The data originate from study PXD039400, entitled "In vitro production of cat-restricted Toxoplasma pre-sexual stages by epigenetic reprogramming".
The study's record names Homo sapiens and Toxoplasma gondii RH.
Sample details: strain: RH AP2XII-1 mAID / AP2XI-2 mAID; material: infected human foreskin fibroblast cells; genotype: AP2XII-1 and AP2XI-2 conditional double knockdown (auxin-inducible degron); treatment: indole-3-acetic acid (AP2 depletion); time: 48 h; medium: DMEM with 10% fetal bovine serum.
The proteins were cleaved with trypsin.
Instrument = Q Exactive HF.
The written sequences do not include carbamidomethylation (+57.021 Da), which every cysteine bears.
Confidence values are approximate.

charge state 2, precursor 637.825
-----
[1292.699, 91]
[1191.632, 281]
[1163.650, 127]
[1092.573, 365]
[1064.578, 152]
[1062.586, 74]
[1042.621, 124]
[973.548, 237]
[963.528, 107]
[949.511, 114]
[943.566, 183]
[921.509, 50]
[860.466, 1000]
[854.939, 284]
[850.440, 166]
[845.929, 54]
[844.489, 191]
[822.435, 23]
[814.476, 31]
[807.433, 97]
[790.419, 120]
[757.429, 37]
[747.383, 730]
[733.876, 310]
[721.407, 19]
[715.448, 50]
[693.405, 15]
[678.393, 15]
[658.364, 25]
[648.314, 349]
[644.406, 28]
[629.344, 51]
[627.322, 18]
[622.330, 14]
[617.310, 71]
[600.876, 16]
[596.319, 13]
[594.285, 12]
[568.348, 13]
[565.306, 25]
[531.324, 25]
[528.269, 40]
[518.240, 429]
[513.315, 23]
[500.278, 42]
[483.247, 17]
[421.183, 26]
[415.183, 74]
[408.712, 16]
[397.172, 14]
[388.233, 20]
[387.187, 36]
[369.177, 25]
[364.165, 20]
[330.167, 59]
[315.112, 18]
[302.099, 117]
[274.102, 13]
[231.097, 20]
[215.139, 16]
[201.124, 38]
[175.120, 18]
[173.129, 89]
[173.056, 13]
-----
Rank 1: N(+0.98)GEILVMENVR (almost certain, 98%)
PTMs: deamidation on N1
Chemical formula: C53H91N15O19S
Theoretical neutral mass: 1273.6336 Da
Cleavages seen: 7 of 10
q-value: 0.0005
From protein: Phosphoglycerate kinase (BN1205_009660, B9QI15)
Position in protein: 114-124
Residues whose order the peaks leave open: N1-G2, M7-E8, N9-V10
Identified fragments:
- 173.06: b2
- 175.12: y1
- 274.10: a3
- 302.10: b3
- 387.19: a4
- 388.23: y3
- 397.17: b4-H2O
- 415.18: b4
- 528.27: b5
- 648.31: y5
- 747.38: y6
- 860.47: y7
- 973.55: y8